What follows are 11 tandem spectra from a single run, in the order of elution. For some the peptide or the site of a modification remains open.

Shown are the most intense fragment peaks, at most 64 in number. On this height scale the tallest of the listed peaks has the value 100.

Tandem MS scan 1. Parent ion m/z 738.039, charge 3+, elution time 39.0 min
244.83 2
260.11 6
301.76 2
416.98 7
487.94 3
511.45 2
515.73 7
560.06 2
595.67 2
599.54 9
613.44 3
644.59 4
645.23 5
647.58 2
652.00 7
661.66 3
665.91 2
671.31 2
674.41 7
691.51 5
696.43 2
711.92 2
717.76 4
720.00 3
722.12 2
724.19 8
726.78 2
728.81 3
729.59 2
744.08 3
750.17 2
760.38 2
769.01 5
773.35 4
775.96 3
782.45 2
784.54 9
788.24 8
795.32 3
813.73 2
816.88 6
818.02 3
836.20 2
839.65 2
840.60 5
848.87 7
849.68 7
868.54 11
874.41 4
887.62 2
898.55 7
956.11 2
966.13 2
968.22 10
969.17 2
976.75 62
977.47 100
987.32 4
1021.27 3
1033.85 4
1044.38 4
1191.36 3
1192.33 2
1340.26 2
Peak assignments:
| m/z | ion |
|---|---|
| 260.11 | y2+ |
| 674.41 | y6+ |
| 773.35 | y7+ |
| 874.41 | y8+ |
| 784.54 | y14++ |
| 848.87 | y15++ |
| 898.55 | y16++ |
| 599.54 | y16+++ |
| 956.11 | y17++ |
| 416.98 | b4+ |
| 645.23 | b6+ |
| 744.08 | b7+ |
| 987.32 | b9+ |
| 1044.38 | b10+ |
| 1191.36 | b11+ |
| 976.75 | b18++ |
| 968.22 | b18-H2O++ or b18-NH3++ |
| 1192.33 | b11+ iso1 |
Candidate peptides:
1) FN[-17.0265]GDVEVKDGFFTVNGKDIK (prob. 0.70)

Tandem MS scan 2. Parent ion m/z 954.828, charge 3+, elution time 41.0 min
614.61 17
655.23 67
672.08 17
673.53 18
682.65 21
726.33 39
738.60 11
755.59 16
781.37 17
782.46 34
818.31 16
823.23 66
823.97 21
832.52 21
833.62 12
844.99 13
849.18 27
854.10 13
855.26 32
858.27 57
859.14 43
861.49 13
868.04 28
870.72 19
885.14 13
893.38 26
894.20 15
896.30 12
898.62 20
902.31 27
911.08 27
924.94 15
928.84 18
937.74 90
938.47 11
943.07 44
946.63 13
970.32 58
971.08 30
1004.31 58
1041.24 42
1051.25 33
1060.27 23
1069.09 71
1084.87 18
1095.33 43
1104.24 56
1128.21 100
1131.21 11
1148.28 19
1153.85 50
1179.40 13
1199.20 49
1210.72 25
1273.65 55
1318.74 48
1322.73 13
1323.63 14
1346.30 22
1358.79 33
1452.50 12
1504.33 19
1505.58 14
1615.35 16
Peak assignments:
| m/z | ion |
|---|---|
| 655.23 | y7+ |
| 726.33 | y8+ |
| 855.26 | y9+ |
| 970.32 | y10+ |
| 1041.24 | y11+ |
| 1128.21 | y12+ |
| 1199.20 | y13+ |
| 1346.30 | y14+ |
| 673.53 | y14++ |
| 858.27 | y18++ |
| 1153.85 | y23++ |
| 1210.72 | y24++ |
| 1318.74 | y26++ |
| 1148.28 | b10+ |
| 832.52 | b15++ |
| 868.04 | b16++ |
| 946.63 | b18++ |
| 1004.31 | b19++ |
| 1069.09 | b20++ |
| 1104.24 | b21++ |
| 1273.65 | b25++ |
| 1358.79 | b27++ |
| 823.23 | b15-H2O++ |
| 902.31 | b17-H2O++ |
| 1095.33 | b21-H2O++ |
| 1179.40 | b23-H2O++ |
Candidate peptides:
1) PESELLNDHLPIGTFASADEAPAVAVAK (prob. 0.99)
Modifications: none
Elemental formula: C127H200N32O43
Protein's organism: Trichococcus patagoniensis

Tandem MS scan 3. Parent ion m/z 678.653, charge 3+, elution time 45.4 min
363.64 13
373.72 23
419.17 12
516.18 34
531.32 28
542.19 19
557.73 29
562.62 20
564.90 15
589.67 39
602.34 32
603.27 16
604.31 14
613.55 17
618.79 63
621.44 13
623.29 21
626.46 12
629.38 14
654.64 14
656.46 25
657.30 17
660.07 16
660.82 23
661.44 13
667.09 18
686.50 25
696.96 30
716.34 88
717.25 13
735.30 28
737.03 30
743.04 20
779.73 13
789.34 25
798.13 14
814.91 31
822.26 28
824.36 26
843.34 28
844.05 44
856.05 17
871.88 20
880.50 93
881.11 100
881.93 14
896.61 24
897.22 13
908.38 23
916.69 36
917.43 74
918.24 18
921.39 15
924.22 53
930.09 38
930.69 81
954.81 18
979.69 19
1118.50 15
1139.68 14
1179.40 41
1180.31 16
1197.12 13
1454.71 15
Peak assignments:
| m/z | ion |
|---|---|
| 516.18 | y4+ |
| 789.34 | y13++ |
| 917.43 | y15++ |
| 621.44 | b5+ |
| 716.34 | b12++ |
| 824.36 | b14++ |
| 881.11 | b15++ |
| 930.69 | b16++ |
| 656.46 | y6-H2O+ |
| 871.88 | b15-H2O++ |
| 921.39 | b16-H2O++ |
Candidate peptides:
1) TVAWYDNEMSYASQ[+0.9840]LVR (prob. 0.95)
Modifications: deamidation on Q14
Elemental formula: C90H132N22O30S
Protein's organism: Trichococcus patagoniensis

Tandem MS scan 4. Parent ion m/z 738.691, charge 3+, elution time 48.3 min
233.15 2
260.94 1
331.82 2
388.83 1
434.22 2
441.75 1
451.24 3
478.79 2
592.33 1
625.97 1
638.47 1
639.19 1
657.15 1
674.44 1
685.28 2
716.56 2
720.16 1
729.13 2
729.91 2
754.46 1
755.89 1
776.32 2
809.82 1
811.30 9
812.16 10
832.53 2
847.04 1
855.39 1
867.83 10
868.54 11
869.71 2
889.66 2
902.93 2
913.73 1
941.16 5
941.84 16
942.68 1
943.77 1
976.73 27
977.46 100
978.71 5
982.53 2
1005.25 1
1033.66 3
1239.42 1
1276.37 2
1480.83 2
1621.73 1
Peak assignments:
| m/z | ion |
|---|---|
| 1276.37 | y10+ |
| 811.30 | y13++ |
| 867.83 | y14++ |
| 941.84 | y15++ |
| 977.46 | y16++ |
| 331.82 | b3+ |
| 478.79 | b4+ |
| 233.15 | a2+ |
Candidate peptides:
1) FIAFLDDDDEWISEKLEK isolated at M+1 (prob. 0.90)
Modifications: none
Elemental formula: C102H149N21O34
Protein's organism: Trichococcus patagoniensis

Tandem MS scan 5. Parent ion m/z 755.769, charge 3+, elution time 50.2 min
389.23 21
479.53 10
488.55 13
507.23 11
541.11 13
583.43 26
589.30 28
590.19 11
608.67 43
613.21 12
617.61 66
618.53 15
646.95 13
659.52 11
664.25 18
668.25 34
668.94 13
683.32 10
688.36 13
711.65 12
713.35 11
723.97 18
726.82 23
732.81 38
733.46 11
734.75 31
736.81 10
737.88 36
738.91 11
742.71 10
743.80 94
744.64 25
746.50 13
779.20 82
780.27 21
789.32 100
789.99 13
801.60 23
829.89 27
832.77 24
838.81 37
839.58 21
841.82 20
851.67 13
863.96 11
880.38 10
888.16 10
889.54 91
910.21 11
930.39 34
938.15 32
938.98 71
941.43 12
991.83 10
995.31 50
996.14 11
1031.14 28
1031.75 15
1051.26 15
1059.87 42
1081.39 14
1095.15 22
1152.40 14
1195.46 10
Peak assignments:
| m/z | ion |
|---|---|
| 389.23 | y3+ |
| 589.30 | y5+ |
| 688.36 | y6+ |
| 801.60 | y7+ |
| 930.39 | y8+ |
| 743.80 | y14++ |
| 841.82 | y16++ |
| 583.43 | b6+ |
| 779.20 | b8+ |
| 617.61 | b13++ |
| 668.25 | b14++ |
| 732.81 | b15++ |
| 789.32 | b16++ |
| 838.81 | b17++ |
| 889.54 | b18++ |
| 938.98 | b19++ |
| 995.31 | b20++ |
| 1059.87 | b21++ |
| 723.97 | b15-H2O++ |
| 590.19 | y5+ iso1 |
| 780.27 | b8+ iso1 |
Candidate peptides:
1) GAAQRVPVPTGSLTELVTVLEK (prob. 0.99)
Modifications: none
Elemental formula: C100H173N27O32
Protein's organism: Trichococcus patagoniensis

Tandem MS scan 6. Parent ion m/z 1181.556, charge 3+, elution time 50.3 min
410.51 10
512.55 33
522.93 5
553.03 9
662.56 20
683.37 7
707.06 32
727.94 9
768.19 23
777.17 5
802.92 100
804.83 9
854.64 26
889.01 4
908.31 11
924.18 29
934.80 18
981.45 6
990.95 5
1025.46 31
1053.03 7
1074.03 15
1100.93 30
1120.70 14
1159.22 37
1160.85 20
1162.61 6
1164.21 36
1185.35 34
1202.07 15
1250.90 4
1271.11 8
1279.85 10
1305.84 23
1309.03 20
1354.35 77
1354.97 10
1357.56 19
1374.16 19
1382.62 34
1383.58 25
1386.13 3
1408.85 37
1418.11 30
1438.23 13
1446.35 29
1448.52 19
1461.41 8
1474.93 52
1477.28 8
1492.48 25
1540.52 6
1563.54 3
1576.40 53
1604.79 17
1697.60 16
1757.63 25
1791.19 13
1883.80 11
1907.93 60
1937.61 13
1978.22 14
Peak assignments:
| m/z | ion |
|---|---|
| 553.03 | y4+ |
| 707.06 | y6+ |
| 1604.79 | y14+ |
| 802.92 | y14++ |
| 1025.46 | y18++ |
| 1357.56 | y23++ |
| 1386.13 | y24++ |
| 1492.48 | b13+ |
| 1937.61 | b17+ |
| 1309.03 | b23++ |
| 1418.11 | b25++ |
| 1576.40 | b28++ |
| 908.31 | y8-NH3+ |
| 1408.85 | b25-H2O++ |
Candidate peptides:
1) ISNIVDEGSFDEWNALM[+15.9949]PEENPLAFPGYENK isolated at M+1 (prob. 0.90)
Modifications: oxidation on M17
Elemental formula: C158H229N37O54S
Protein's organism: Trichococcus patagoniensis

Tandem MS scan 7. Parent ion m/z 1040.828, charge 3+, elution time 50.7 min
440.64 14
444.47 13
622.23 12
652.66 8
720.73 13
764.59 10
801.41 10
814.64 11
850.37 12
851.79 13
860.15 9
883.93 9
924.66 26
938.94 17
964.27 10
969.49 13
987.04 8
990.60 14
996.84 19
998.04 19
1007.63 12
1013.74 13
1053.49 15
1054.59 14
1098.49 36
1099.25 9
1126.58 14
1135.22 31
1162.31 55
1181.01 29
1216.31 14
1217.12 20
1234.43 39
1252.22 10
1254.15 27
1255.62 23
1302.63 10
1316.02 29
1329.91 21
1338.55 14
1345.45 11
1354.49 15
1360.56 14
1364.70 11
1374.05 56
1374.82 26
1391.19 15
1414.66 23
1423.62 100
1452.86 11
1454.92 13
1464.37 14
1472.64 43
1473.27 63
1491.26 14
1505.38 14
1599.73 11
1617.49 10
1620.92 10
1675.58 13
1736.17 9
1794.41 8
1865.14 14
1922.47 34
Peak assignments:
| m/z | ion |
|---|---|
| 444.47 | y4+ |
| 850.37 | y7+ |
| 1013.74 | y8+ |
| 1126.58 | y9+ |
| 1255.62 | y10+ |
| 1098.49 | y19++ |
| 1162.31 | y20++ |
| 1234.43 | y22++ |
| 1316.02 | y23++ |
| 1053.49 | b11+ |
| 1135.22 | b21++ |
| 1338.55 | b24++ |
| 1374.05 | b25++ |
| 1423.62 | b26++ |
| 1473.27 | b27++ |
| 860.15 | b17-H2O++ |
| 1414.66 | b26-H2O++ |
| 1464.37 | b27-H2O++ |
Candidate peptides:
1) ATAFVYSGQGAQYFGMGQELYNEYAVVR isolated at M+1 (prob. 0.85)
2) ATAFVYSGQGAQ[+0.9840]YFGMGQELYNEYAVVR (prob. 0.10)
A deamidated peptide is hard to tell from a heavier isotope of the unmodified one.
Modifications: none
Elemental formula: C142H203N35O43S
Protein's organism: Trichococcus patagoniensis

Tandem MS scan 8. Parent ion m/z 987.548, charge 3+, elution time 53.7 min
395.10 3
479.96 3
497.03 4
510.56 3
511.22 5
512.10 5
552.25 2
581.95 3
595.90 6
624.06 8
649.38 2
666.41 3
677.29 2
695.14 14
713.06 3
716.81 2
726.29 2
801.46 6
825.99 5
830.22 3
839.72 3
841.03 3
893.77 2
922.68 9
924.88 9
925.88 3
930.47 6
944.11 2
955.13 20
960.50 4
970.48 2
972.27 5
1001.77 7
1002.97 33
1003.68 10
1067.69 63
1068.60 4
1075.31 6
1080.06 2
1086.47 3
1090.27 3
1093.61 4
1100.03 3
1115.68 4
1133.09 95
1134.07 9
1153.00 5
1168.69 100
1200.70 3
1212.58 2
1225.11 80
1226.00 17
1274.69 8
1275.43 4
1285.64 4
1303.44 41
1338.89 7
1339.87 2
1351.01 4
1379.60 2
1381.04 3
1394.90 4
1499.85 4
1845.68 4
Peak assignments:
| m/z | ion |
|---|---|
| 841.03 | y8+ |
| 1002.97 | y19++ |
| 1067.69 | y20++ |
| 1133.09 | y21++ |
| 1168.69 | y22++ |
| 1225.11 | y23++ |
| 1274.69 | y24++ |
| 1303.44 | y25++ |
| 1394.90 | y27++ |
| 511.22 | b6+ |
| 624.06 | b7+ |
| 695.14 | b8+ |
| 825.99 | b9+ |
| 955.13 | b10+ |
Candidate peptides:
1) VAIAGVLAMEPEVLVLDEPTAGLDPAGRR isolated at M+1 (prob. 0.90)
Modifications: none
Elemental formula: C130H219N35O41S
Protein's organism: Trichococcus patagoniensis

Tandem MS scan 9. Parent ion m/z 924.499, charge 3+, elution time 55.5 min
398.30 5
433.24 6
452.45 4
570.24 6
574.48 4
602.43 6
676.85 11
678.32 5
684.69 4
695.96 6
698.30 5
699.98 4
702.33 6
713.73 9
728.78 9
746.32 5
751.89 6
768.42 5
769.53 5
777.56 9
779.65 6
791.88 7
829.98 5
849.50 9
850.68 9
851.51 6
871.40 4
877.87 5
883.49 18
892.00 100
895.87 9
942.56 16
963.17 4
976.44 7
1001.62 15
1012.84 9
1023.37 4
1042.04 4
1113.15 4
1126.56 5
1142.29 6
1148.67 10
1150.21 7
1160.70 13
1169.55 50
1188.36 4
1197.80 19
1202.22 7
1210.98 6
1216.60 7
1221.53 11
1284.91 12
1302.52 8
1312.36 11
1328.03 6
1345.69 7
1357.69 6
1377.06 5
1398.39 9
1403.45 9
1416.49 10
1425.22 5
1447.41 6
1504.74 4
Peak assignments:
| m/z | ion |
|---|---|
| 433.24 | y4+ |
| 746.32 | y7+ |
| 942.56 | y9+ |
| 1416.49 | y13+ |
| 849.50 | b17++ |
| 1012.84 | b20++ |
| 1113.15 | b22++ |
| 1169.55 | b23++ |
| 1160.70 | b23-H2O++ |
Candidate peptides:
1) KFGDDPAIVGGIALLDDMPVTVIGTQK isolated at M+1 (prob. 0.70)

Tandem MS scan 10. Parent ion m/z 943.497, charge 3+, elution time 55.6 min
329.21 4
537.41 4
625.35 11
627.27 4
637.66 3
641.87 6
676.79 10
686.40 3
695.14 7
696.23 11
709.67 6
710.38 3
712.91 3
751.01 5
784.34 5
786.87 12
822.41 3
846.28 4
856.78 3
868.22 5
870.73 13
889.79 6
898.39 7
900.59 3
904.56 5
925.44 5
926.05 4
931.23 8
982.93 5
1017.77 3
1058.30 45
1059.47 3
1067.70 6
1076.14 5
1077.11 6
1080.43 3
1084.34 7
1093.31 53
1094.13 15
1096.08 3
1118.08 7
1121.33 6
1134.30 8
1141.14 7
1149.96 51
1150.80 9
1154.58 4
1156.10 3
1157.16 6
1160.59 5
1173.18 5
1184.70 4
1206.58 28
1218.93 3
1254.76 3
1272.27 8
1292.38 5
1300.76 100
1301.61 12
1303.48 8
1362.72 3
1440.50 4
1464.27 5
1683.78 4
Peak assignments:
| m/z | ion |
|---|---|
| 904.56 | y8+ |
| 786.87 | y14++ |
| 822.41 | y15++ |
| 1058.30 | y19++ |
| 1093.31 | y20++ |
| 1149.96 | y21++ |
| 1206.58 | y22++ |
| 1272.27 | y23++ |
| 1300.76 | y24++ |
| 1184.70 | b11+ |
| 1134.30 | b21++ |
| 625.35 | b6-NH3+ |
| 696.23 | b7-NH3+ |
| 925.44 | b9-NH3+ |
Candidate peptides:
1) NIGMILADNELAANLEKIDLDAVESR isolated at M+1 (prob. 0.98)
Modifications: none
Elemental formula: C120H203N33O43S
Protein's organism: Trichococcus patagoniensis

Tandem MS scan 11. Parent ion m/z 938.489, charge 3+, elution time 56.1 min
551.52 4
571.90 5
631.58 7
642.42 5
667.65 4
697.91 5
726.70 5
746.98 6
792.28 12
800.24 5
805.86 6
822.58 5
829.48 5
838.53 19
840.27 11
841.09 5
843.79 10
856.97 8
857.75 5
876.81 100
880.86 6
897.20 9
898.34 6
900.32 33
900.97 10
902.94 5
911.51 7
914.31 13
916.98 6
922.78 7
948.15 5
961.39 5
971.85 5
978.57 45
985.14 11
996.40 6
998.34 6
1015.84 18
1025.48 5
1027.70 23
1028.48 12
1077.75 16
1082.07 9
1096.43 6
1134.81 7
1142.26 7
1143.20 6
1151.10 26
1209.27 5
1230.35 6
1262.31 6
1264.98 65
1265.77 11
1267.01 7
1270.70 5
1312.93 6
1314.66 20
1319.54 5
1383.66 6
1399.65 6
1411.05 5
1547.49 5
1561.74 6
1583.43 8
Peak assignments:
| m/z | ion |
|---|---|
| 1583.43 | y14+ |
| 792.28 | y14++ |
| 900.32 | y16++ |
| 978.57 | y18++ |
| 1027.70 | y19++ |
| 1077.75 | y20++ |
| 1264.98 | y23++ |
| 843.79 | y23+++ |
| 1314.66 | y24++ |
| 876.81 | y24+++ |
| 1025.48 | b19++ |
| 1082.07 | b20++ |
| 1209.27 | b23++ |
| 1319.54 | b25++ |
| 1230.35 | y11-H2O+ |
| 840.27 | b8-NH3+ |
| 897.20 | b9-NH3+ |
| 985.14 | a10+ |
| 914.31 | b9+ or y25+++ |
| 1151.10 | y21++ or b22-H2O++ |
| 841.09 | b8-NH3+ iso1 |
| 898.34 | b9-NH3+ iso1 |
Candidate peptides:
1) ALVNNM[+15.9949]VVGVSEGFMKELDLVGVGYR isolated at M+1 (prob. 0.99)
Modifications: oxidation on M6
Elemental formula: C124H202N32O38S2
Protein's organism: Trichococcus patagoniensis

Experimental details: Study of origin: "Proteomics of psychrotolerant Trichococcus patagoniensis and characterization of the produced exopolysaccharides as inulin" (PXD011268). The sample is from Trichococcus patagoniensis. The sample: strain: DSM 18806T; material: cells; treatment: growth at 30 °C; extract: French press lysate, in-gel tryptic digest; fraction: gel slice c. Proteins were subjected to digestion with trypsin. The instrument in this experiment was LTQ Orbitrap; ions were fragmented by CID. Low-resolution MS/MS; allow 0.5 m/z on fragment masses.